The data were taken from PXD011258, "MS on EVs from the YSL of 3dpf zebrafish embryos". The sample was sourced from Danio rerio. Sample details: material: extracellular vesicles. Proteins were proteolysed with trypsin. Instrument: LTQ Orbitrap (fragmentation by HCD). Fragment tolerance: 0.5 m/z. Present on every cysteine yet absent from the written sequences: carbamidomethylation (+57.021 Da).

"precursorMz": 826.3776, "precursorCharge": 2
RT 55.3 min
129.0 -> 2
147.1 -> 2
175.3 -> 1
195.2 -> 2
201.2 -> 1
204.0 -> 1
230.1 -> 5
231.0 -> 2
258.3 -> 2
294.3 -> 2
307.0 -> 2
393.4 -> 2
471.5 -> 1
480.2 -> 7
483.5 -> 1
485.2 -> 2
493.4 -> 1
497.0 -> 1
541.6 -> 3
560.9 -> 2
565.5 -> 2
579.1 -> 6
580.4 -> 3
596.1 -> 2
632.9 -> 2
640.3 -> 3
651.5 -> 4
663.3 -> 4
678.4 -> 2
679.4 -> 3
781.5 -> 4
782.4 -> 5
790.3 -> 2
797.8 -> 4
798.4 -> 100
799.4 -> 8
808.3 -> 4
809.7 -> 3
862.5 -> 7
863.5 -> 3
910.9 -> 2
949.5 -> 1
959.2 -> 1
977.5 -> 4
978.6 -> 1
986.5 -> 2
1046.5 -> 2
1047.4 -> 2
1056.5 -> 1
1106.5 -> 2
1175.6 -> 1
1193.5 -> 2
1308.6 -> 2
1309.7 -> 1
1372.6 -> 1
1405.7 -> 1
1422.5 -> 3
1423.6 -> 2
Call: TQNDSEDPSVVGEFK (firm, 99%)
Elemental formula: C69H106N18O29
Monoisotopic mass: 1650.7373 Da
Precursor mass error: +2.0 ppm
Bonds covered: 8 of 14
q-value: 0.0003
From protein: Dysferlin isoform X1 (dysf, A0A8M9QH25)
Protein positions: 1565-1579
Organism: Danio rerio
Measured neutral mass: 1650.741 Da
Assignments:
129.0 -> 2 (?)
147.1 -> 2 (y1)
175.3 -> 1 (?)
195.2 -> 2 (?)
201.2 -> 1 (?)
204.0 -> 1 (?)
230.1 -> 5 (b2)
231.0 -> 2 (?)
258.3 -> 2 (?)
294.3 -> 2 (?)
307.0 -> 2 (?)
393.4 -> 2 (?)
471.5 -> 1 (?)
480.2 -> 7 (y4)
483.5 -> 1 (?)
485.2 -> 2 (?)
493.4 -> 1 (?)
497.0 -> 1 (?)
541.6 -> 3 (?)
560.9 -> 2 (?)
565.5 -> 2 (?)
579.1 -> 6 (?)
580.4 -> 3 (?)
596.1 -> 2 (?)
632.9 -> 2 (?)
640.3 -> 3 (?)
651.5 -> 4 (?)
663.3 -> 4 (?)
678.4 -> 2 (y6)
679.4 -> 3 (?)
781.5 -> 4 (?)
782.4 -> 5 (?)
790.3 -> 2 (b7)
797.8 -> 4 (?)
798.4 -> 100 (?)
799.4 -> 8 (?)
808.3 -> 4 (?)
809.7 -> 3 (?)
862.5 -> 7 (y8)
863.5 -> 3 (y8 isotope)
910.9 -> 2 (?)
949.5 -> 1 (?)
959.2 -> 1 (?)
977.5 -> 4 (y9)
978.6 -> 1 (y9 isotope)
986.5 -> 2 (?)
1046.5 -> 2 (?)
1047.4 -> 2 (?)
1056.5 -> 1 (?)
1106.5 -> 2 (y10)
1175.6 -> 1 (?)
1193.5 -> 2 (y11)
1308.6 -> 2 (?)
1309.7 -> 1 (?)
1372.6 -> 1 (?)
1405.7 -> 1 (?)
1422.5 -> 3 (y13)
1423.6 -> 2 (y13 isotope)